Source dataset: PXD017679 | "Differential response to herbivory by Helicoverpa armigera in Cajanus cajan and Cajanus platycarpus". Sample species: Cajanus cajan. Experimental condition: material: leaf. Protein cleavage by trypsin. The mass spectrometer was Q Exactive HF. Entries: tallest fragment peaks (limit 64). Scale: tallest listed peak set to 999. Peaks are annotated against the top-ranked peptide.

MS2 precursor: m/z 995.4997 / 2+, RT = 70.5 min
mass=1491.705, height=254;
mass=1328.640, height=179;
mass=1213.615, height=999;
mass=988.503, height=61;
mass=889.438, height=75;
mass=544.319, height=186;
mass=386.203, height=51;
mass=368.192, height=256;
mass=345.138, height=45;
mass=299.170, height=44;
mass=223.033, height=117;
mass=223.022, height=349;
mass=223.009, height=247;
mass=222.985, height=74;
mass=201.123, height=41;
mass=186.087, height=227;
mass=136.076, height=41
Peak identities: 544.319: y4 | 889.438: y7 +TED | 988.503: y8 +V | 1213.615: y10 +PQ | 1328.640: y11 +D | 1491.705: y12 +Y | 186.087: b2 +AN | 299.170: b3 +L | 386.203: b4 +S | 368.192: b4-H2O | 201.123: LS internal | 136.076: immonium Y
Candidates:
  ANLSIYDPQVTEDQIQR (99%)
Molecular formula: C85H136N24O31 | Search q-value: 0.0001 | Species: Cajanus cajan